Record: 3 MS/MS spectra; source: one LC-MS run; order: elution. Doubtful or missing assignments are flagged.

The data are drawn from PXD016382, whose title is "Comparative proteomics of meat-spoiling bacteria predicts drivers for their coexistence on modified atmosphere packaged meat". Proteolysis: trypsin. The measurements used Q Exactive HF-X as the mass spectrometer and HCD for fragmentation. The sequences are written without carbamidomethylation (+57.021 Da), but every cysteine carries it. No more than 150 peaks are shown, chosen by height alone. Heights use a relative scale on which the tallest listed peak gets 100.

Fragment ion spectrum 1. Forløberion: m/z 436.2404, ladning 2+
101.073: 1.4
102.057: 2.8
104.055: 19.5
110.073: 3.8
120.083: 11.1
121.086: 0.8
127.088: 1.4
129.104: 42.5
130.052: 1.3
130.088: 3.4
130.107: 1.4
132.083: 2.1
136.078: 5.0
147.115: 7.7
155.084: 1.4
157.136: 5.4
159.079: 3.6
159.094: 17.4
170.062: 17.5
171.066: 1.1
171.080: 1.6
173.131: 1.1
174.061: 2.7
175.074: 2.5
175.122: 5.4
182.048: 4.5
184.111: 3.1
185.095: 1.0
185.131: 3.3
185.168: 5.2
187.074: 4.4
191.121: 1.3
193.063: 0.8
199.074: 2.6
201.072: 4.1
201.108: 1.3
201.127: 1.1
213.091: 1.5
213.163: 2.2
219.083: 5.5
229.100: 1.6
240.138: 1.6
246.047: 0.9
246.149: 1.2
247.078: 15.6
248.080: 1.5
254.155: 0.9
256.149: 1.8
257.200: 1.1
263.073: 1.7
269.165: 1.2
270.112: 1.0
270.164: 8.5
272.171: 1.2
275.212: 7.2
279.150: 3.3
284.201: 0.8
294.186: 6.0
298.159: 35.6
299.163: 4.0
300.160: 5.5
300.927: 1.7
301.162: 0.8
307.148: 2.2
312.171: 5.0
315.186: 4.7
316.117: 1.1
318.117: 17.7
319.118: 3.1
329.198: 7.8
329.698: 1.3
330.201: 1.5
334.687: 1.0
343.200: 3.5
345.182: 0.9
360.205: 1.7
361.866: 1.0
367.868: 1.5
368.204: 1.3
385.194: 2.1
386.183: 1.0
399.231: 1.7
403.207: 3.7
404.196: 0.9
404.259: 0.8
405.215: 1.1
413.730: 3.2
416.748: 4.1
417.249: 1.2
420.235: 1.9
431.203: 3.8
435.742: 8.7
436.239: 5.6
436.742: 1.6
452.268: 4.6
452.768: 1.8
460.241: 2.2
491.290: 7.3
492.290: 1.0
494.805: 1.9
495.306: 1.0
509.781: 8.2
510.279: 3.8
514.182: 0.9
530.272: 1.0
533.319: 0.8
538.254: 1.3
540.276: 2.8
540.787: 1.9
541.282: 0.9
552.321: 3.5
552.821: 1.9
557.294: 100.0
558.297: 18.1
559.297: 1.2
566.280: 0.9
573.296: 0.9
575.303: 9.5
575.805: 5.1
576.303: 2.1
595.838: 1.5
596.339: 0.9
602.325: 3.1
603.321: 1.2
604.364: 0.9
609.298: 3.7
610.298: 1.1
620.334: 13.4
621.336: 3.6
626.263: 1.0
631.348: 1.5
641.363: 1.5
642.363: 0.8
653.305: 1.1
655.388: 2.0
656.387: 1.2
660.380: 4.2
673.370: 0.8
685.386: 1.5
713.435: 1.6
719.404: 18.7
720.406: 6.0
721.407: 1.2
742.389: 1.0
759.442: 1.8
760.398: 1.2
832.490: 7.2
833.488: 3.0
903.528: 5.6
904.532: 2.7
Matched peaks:
175.122	y1 +R
329.198	y3 +PG
460.241	y4 +M
557.294	y5 +P
279.150	y5++
685.386	y6 +K
343.200	y6++
315.186	b2 +WK
312.171	y3-NH3
334.687	y6-NH3++
298.159	b2-NH3
436.239	prec++
104.055	imm M
159.094	imm W
299.163	b2-NH3 13C
330.201	y3 13C
436.742	prec++ 13C
558.297	y5 13C
559.297	y5 13C2
Sequences that fit:
1. WKPMPGR - leaning
Observed mass: 870.466 Da

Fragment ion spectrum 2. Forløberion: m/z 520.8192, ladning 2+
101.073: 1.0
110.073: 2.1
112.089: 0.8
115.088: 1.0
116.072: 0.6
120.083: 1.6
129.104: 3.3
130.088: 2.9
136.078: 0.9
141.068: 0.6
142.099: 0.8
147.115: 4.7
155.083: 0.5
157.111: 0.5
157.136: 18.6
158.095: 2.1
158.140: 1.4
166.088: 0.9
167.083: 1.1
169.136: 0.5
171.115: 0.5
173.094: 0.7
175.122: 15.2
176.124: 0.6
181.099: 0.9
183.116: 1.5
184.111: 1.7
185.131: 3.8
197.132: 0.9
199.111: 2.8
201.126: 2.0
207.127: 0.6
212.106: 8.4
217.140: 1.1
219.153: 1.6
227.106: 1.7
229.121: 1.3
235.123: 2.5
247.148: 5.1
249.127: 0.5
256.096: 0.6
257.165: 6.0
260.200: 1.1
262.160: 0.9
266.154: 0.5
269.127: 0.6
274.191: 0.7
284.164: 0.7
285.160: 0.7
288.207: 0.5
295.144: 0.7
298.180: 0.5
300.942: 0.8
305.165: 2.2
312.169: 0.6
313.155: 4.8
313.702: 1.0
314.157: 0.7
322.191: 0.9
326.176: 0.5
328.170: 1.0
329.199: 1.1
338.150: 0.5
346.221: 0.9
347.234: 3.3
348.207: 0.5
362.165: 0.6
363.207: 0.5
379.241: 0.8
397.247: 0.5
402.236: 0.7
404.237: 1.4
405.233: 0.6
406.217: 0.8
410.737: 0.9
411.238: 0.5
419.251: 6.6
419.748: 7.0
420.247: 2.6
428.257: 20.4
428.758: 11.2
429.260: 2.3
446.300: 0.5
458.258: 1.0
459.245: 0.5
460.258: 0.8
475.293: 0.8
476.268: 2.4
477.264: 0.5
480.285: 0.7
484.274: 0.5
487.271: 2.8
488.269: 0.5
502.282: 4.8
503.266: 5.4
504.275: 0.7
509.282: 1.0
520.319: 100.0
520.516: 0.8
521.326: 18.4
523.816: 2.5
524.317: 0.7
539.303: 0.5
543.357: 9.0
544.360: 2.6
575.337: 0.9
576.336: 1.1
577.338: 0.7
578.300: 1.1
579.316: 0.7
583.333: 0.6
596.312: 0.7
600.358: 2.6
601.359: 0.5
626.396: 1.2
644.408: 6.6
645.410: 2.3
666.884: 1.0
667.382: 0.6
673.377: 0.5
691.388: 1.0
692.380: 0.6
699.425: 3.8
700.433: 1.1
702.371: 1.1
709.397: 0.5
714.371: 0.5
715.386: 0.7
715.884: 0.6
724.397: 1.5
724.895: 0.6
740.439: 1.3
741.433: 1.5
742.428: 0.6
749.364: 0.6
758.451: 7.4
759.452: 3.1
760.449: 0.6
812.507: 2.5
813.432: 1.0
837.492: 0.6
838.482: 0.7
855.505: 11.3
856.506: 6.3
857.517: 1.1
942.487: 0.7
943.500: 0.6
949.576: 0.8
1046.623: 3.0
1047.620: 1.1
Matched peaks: no ion series assigned
Sequences that fit: no confident match
Observed mass: 1039.624 Da

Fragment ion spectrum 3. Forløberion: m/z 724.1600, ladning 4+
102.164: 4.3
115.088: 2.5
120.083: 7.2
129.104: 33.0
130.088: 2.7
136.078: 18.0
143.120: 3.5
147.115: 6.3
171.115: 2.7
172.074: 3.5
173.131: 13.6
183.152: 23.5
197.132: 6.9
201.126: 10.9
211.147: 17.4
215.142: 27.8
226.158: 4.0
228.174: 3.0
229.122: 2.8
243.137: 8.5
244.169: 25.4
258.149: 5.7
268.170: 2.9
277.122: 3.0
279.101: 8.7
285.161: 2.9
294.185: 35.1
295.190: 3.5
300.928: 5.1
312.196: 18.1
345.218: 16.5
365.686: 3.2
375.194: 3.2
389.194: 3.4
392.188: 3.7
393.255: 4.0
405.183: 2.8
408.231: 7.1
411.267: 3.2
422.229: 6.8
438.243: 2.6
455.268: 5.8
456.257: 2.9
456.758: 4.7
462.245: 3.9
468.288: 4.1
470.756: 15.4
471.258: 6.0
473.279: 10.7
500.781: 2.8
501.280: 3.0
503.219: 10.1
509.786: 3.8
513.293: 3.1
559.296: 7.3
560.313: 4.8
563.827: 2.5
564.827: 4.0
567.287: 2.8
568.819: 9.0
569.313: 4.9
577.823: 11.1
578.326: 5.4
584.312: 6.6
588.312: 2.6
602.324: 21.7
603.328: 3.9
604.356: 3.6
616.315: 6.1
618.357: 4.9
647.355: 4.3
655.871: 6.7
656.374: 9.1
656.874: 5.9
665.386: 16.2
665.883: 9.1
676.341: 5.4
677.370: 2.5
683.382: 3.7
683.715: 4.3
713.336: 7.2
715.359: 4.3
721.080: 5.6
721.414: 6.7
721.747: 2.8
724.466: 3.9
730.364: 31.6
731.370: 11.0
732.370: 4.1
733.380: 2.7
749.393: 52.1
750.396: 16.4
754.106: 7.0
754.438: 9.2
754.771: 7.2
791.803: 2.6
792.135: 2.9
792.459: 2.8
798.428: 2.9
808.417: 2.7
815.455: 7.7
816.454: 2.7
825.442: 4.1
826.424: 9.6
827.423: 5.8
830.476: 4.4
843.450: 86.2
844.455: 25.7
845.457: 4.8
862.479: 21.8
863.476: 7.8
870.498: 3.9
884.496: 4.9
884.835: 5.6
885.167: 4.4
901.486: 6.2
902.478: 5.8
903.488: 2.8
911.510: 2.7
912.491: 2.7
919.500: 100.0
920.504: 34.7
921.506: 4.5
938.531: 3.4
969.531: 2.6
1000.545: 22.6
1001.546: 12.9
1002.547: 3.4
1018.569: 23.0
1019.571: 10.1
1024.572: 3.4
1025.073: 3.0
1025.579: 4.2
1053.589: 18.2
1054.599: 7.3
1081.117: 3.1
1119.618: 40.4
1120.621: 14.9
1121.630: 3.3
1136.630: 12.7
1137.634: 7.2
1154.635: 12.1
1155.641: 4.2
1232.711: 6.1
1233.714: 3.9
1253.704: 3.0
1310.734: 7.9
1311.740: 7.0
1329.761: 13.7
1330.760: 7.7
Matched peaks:
147.115	y1 +K
1000.545	y10
500.781	y10++
564.827	y11++ +K
938.531	y19++
754.106	y23+++
791.803	y24+++ +I
884.496	y26+++ +YD
243.137	b2 +EI
1018.569	b9
798.428	b15++
1024.572	b20++
683.382	b20+++
1081.117	b21++ +I
721.080	b21+++
129.104	y1-H2O
130.088	y1-NH3
503.219	b4-H2O
569.313	b10-H2O++
825.442	b16-NH3++
215.142	a2
136.078	imm Y
501.280	y10++ 13C
683.715	b20+++ 13C
721.414	b21+++ 13C
721.747	b21+++ 13C2
754.438	y23+++ 13C
754.771	y23+++ 13C2
792.135	y24+++ 13C
884.835	y26+++ 13C
885.167	y26+++ 13C2
1001.546	y10 13C
1002.547	y10 13C2
1019.571	b9 13C
1025.073	b20++ 13C
1025.579	b20++ 13C2
Sequences that fit:
1. EIYDIVLTAHNAALAAVKPGITAGELDK - tentative
Observed mass: 2892.611 Da